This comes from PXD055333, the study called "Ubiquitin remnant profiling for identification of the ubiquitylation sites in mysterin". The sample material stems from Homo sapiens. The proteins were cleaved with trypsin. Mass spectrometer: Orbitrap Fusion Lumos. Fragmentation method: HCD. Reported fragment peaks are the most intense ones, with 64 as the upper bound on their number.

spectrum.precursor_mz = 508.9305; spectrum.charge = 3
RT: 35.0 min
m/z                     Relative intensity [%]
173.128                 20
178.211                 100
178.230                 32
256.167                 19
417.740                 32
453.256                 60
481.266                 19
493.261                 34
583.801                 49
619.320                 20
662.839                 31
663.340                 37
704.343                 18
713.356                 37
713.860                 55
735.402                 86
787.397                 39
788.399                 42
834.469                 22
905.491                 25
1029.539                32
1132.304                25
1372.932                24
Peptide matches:
1) VTSAHK(+114.04)GPDETLR, 99%
PTMs: a diglycine remnant of ubiquitin on K6 | Formula: C63H105N21O23 | Calculated mass: 1523.7692 Da | Error: +0.3 ppm | Explained intensity: 37% | From protein: Bifunctional phosphoribosylaminoimidazole carboxylase/phosphoribosylaminoimidazole succinocarboxamide synthetase (PAICS, P22234) | Location: 299-311
Annotated peaks:
m/z 173.128: a2
m/z 583.801: y9++
m/z 619.320: y10++
m/z 662.839: y11++
m/z 663.340: y11++ isotope
m/z 713.356: y12++
m/z 713.860: y12++ isotope
m/z 787.397: y7
m/z 1029.539: y8